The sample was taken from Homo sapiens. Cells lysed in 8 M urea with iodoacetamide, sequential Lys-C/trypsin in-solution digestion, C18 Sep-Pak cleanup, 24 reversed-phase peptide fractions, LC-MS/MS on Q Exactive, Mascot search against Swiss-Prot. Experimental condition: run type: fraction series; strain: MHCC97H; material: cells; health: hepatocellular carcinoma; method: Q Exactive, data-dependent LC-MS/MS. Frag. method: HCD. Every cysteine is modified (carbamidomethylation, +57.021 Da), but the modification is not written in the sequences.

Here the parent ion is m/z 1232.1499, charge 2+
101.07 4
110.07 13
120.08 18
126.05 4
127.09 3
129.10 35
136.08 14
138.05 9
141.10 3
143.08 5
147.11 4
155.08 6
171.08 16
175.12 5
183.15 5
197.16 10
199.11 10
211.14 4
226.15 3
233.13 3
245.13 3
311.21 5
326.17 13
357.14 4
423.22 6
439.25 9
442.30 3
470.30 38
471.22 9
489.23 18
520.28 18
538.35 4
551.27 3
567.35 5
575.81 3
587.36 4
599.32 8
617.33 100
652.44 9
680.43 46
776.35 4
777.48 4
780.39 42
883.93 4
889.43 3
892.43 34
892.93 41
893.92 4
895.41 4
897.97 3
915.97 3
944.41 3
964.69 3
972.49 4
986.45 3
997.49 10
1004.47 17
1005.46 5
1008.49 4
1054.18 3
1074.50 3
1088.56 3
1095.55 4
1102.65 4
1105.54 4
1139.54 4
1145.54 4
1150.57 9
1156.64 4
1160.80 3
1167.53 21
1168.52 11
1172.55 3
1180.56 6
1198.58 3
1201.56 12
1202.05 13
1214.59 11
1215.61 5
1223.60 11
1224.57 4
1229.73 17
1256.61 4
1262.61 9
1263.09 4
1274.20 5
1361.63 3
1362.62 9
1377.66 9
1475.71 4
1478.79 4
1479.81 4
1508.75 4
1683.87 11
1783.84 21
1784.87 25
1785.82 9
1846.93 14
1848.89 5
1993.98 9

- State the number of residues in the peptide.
  Residues: 21.

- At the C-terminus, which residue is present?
  It is lysine (K).

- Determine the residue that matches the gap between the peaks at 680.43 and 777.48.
  They sit 97.05 apart, and that matches proline (P) (residue mass 97.05).

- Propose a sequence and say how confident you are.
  {"KIIDPLPPIDHSEIDYPPFEK": "90%"}

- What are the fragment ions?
  Imm-H at 110.07 | Imm-F at 120.08 | y1-H2O at 129.10 | Imm-Y at 136.08 | y1 at 147.11 | int. PL-CO at 183.15 | int. PL at 211.14 | int. PF at 245.13 | int. IDP at 326.17 | y3 at 423.22 | int. IIDP at 439.25 | a4 at 442.30 | b4 at 470.30 | int. PPFE at 471.22 | int. IDYP at 489.23 | y4 at 520.28 | b5 at 567.35 | y5-H2O at 599.32 | y5 at 617.33 | a6 at 652.44 | b6 at 680.43 | b7 at 777.48 | y6 at 780.39 | y15-NH3(2+) at 883.93 | y15(2+) at 892.43 | y15(2+)+i at 892.93 | y7 at 895.41 | y17(2+) at 997.49 | y8 at 1008.49 | b10 at 1102.65 | b20-NH3(2+) at 1150.57 | y10 at 1224.57 | y11 at 1361.63 | b15 at 1683.87 | y15 at 1783.84 | b16 at 1846.93 | y17 at 1993.98

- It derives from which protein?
  ATP-dependent RNA helicase DDX42 (DDX42, Q86XP3), residues 195 to 215.